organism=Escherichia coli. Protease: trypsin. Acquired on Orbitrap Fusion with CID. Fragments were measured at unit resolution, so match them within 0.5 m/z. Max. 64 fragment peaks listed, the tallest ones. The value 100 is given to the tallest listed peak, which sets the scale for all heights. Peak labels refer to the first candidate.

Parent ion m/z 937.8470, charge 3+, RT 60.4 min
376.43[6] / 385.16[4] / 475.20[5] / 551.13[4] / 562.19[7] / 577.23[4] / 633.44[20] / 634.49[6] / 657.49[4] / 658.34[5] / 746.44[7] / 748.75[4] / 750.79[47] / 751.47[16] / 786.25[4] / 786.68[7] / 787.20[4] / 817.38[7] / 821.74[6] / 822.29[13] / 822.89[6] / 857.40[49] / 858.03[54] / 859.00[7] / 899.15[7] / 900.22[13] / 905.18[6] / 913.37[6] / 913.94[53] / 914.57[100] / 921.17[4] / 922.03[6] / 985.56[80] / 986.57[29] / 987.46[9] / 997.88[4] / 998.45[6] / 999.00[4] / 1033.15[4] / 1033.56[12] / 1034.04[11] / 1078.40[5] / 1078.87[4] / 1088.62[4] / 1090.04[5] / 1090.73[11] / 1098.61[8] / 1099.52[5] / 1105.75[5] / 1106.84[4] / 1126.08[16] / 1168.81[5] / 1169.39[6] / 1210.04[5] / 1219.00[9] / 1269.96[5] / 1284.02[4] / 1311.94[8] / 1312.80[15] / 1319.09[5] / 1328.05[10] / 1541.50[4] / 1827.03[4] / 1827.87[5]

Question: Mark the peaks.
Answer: 385.16 -> b6++; 475.20 -> y2+; 562.19 -> y3+; 633.44 -> y4+; 634.49 -> y4+ iso1; 746.44 -> y5+; 750.79 -> b14++; 786.25 -> b15++; 817.38 -> y6+; 822.29 -> b16++; 857.40 -> b17++ or y17++; 900.22 -> b7+; 913.94 -> b18++; 921.17 -> y18++; 985.56 -> y8+; 986.57 -> y8+ iso1; 997.88 -> b20++; 1033.56 -> b21++; 1090.04 -> b22++; 1098.61 -> y9+; 1219.00 -> b25++; 1311.94 -> y12+; 1827.03 -> b18+

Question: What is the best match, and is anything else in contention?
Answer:
1. (tmt)-GGGRPDMAQAGGTDAAALPAALASVK(tmt), high